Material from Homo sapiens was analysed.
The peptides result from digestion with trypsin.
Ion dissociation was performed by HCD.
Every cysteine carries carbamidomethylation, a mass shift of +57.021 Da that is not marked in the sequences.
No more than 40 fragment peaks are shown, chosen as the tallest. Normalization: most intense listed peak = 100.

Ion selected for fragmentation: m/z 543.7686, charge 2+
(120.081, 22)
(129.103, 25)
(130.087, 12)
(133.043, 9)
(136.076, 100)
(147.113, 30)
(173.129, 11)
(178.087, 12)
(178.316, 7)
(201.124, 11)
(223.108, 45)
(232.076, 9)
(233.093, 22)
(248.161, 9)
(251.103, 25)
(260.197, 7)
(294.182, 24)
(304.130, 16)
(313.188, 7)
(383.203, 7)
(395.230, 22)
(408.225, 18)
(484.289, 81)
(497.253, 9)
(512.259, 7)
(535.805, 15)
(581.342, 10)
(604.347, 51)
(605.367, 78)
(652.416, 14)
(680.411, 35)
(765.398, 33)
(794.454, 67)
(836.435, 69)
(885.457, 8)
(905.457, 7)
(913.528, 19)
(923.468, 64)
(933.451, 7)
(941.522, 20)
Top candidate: YSACPIFTK, 99%
PTMs: only the fixed ones
Chemical formula: C50H75N11O14S
Calculated mass: 1085.5216 Da
Error: +1.0 ppm
Explained intensity: 60%
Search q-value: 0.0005
From protein: Beta-defensin 1 (DEFB1, P60022)
Taxon: Homo sapiens
Neutral mass: 1085.523 Da
Stretches of unproven order: P5-I6
Assigned peaks: 136.076: imm. Y, 605.367: y5, 836.435: y7, 923.468: y8, 223.108: a2, 765.398: y6, 147.113: y1, 129.103: y1-18, 251.103: b2, 294.182: y5-18^2+, 120.081: imm. F, 233.093: b2-18, 395.230: y3, 304.130: b3-18, 130.087: y1-17, 232.076: internal-AC, 133.043: imm. C(cam), 248.161: y2, 905.457: y8-18, 383.203: y6^2+